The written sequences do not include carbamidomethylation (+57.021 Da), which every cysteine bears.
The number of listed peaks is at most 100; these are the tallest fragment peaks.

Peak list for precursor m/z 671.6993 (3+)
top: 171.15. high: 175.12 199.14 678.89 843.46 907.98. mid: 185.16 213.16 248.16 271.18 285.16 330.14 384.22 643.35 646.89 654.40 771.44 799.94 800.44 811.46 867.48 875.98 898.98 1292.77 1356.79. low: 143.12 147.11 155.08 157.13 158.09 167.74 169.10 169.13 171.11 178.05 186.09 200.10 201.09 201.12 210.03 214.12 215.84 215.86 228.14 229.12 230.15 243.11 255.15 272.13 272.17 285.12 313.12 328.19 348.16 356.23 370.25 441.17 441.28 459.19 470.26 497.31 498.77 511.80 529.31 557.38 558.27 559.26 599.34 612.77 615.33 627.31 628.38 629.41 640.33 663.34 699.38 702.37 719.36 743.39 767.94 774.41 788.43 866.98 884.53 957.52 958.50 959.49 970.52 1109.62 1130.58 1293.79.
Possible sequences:
* VVESGGQPASARPVLM[Oxidation]GITK (90%)
Mods: oxidation on M16
Chemical formula: C86H149N25O28S
Error: +1.8 ppm
Bond coverage: 8 of 19
From protein: DNA-directed RNA polymerase subunit beta' (rpoC, Q0RRS9)
Species: Frankia alni
Neutral mass: 2012.076 Da
Peak annotations:
- int(GI-CO), 143.12
- y1, 147.11
- int(GQ-CO), 158.09
- int(PA), 169.10
- int(GI), 171.11
- a2, 171.15
- int(VL-CO), 185.16
- int(GQ), 186.09
- b2, 199.14
- y4-NH3^2+, 201.12
- int(VL), 213.16
- int(VE), 229.12
- y2-H2O, 230.15
- int(GGQ), 243.11
- y2, 248.16
- b3, 328.19
- int(SGGQ), 330.14
- y13-CH4SO^2+, 646.89
- y13^2+, 678.89
- y16-CH4SO^2+, 767.94
- y15^2+, 771.44
- y16^2+, 799.94
- y16^2+ M+1, 800.44
- y17-CH4SO^2+, 811.46
- y17^2+, 843.46
- y18-CH4SO^2+, 875.98
- y18-H2O^2+, 898.98
- y18^2+, 907.98
- y19^2+, 957.52
- y13-CH4SO, 1292.77
- y13, 1356.79

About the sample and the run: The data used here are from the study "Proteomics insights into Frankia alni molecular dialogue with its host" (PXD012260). Source species: Frankia alni ACN14a. Experimental condition: strain: ACN14a. Protein digestion was performed with trypsin. Recorded on Q Exactive.